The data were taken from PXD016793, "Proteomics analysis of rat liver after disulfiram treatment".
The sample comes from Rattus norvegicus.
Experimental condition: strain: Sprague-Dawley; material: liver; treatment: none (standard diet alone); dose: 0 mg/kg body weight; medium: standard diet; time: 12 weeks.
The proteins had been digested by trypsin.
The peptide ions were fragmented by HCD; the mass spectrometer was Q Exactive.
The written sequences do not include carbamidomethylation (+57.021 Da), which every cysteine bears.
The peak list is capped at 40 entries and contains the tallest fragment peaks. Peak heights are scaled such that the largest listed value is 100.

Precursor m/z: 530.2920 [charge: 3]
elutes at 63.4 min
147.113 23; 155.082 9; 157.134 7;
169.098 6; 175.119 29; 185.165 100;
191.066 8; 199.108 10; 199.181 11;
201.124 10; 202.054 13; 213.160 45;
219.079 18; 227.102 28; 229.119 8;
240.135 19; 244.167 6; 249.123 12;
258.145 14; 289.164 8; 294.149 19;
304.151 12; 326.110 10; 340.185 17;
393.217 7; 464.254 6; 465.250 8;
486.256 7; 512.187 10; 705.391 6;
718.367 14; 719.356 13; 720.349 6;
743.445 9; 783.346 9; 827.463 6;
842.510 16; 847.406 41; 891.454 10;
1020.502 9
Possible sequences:
- VLVEKEGEAGIAVM(ox)K	secure
Modifications: oxidation on M14
Formula: C69H121N17O23S
Cleavages seen: 8 of 14
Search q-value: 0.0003
Observed mass: 1587.854 Da
Stretches of unproven order: V1-L2, V3-K5, G7-E8, A9-I11
Ion assignments: [(147.113, "y1"), (185.165, "a2"), (213.160, "b2"), (294.149, "y2"), (393.217, "y3"), (464.254, "y4"), (486.256, "internal VEKE"), (705.391, "y7"), (827.463, "y9-64"), (891.454, "y9"), (1020.502, "y10")]